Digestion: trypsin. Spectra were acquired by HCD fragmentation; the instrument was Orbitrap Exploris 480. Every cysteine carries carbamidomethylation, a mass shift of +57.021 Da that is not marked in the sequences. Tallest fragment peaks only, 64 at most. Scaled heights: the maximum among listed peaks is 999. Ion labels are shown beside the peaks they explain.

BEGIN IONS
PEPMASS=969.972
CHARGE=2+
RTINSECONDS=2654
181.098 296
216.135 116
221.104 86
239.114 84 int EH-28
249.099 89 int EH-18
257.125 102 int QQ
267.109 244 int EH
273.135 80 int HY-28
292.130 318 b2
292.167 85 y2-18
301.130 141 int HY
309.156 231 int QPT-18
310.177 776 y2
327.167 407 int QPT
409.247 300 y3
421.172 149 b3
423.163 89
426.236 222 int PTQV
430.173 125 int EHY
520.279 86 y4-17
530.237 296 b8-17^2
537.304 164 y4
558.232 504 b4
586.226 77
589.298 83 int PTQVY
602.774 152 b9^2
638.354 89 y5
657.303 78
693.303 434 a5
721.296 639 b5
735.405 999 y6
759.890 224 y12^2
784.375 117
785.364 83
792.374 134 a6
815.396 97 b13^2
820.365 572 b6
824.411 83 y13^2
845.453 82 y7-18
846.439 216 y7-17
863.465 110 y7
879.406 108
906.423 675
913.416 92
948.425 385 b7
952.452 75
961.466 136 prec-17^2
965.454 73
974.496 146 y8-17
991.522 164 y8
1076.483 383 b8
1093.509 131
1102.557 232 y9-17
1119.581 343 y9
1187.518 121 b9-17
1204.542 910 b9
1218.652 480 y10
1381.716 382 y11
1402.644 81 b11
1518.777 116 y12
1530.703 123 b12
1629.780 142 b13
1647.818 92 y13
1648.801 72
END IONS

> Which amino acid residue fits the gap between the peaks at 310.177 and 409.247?
Gap of 99.070 observed, consistent with residue mass 99.068 for valine (V).

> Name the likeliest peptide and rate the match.
YQEHYVQQQPTQVYK, 0.99

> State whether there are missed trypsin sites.
Missed sites: 0.

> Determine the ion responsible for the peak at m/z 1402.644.
That's b11 at m/z 1402.644, in other words the first 11 residues (YQEHYVQQQPT), charge 1+.

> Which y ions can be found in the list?
y2, y3, y4, y5, y6, y7, y8, y9, y10, y11, y12 and y13.

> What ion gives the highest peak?
The ion y6 gives the peak at m/z 735.405; it corresponds to the last 6 residues (PTQVYK), charge 1+.